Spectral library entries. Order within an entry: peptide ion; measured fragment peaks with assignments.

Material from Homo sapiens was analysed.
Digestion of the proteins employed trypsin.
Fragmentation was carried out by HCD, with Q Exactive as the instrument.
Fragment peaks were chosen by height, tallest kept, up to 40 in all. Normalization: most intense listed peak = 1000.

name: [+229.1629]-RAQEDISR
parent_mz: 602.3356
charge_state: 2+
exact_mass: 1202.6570
| Mass | int | annotation |
| ---: | ---: | ---: |
| 158.093 | 62 | y1-NH3 |
| 170.011 | 46 |  |
| 173.169 | 46 |  |
| 175.119 | 695 | y1 |
| 206.190 | 48 |  |
| 212.104 | 58 |  |
| 215.882 | 45 |  |
| 220.526 | 48 |  |
| 230.170 | 319 | whole tag |
| 245.124 | 111 | y2-NH3 |
| 248.181 | 119 |  |
| 262.151 | 66 | y2 |
| 271.302 | 67 |  |
| 344.249 | 114 |  |
| 357.709 | 59 | b4 2+ |
| 375.235 | 853 | y3 |
| 415.221 | 538 | b5 2+ |
| 430.986 | 71 |  |
| 446.244 | 80 |  |
| 488.276 | 106 |  |
| 490.260 | 67 | y4 |
| 524.286 | 63 |  |
| 568.342 | 92 | b3-NH3 |
| 572.320 | 279 |  |
| 581.329 | 106 |  |
| 593.333 | 123 | precursor-H2O 2+ |
| 593.823 | 1000 | precursor-NH3 2+ |
| 620.314 | 77 |  |
| 714.406 | 245 | b4 |
| 759.375 | 268 |  |
| 812.409 | 441 | b5-NH3 |
| 818.400 | 127 | y7 |
| 829.437 | 611 | b5 |
| 887.067 | 79 |  |
| 1001.559 | 96 |  |
| 1018.485 | 88 |  |
| 1018.959 | 76 |  |
| 1029.535 | 76 |  |
| 1048.492 | 81 |  |
| 1095.635 | 79 |  |
Conf.: 95%

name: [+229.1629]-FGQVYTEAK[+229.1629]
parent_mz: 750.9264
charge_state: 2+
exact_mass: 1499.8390
| Mass | int | annotation |
| ---: | ---: | ---: |
| 136.076 | 55 | Y immonium |
| 173.149 | 48 |  |
| 176.159 | 61 |  |
| 186.153 | 53 |  |
| 188.160 | 59 |  |
| 229.167 | 26 |  |
| 230.170 | 1000 | whole tag |
| 230.182 | 27 |  |
| 248.180 | 100 |  |
| 349.243 | 161 | a1 |
| 376.275 | 301 | y1 |
| 377.239 | 184 | b1 |
| 434.259 | 165 | b2 |
| 447.312 | 285 | y2 |
| 451.287 | 86 |  |
| 534.323 | 175 | a3 |
| 562.318 | 554 | b3 |
| 576.355 | 165 | y3 |
| 633.391 | 209 | a4 |
| 661.388 | 305 | b4 |
| 677.402 | 272 | y4 |
| 729.419 | 52 |  |
| 742.411 | 56 | precursor-NH3 2+ |
| 796.452 | 83 | a5 |
| 824.452 | 178 | b5 |
| 840.466 | 242 | y5 |
| 897.503 | 30 | a6 |
| 925.496 | 86 | b6 |
| 939.534 | 135 | y6 |
| 1054.538 | 229 | b7 |
| 1067.596 | 25 | y7 |
| 1124.610 | 143 | y8 |
| 1125.575 | 103 | b8 |
| 1143.600 | 45 |  |
| 1271.682 | 99 |  |
| 1328.709 | 28 |  |
| 1342.716 | 174 |  |
| 1343.718 | 317 |  |
| 1345.724 | 163 |  |
| 1346.727 | 303 |  |
Conf.: 99%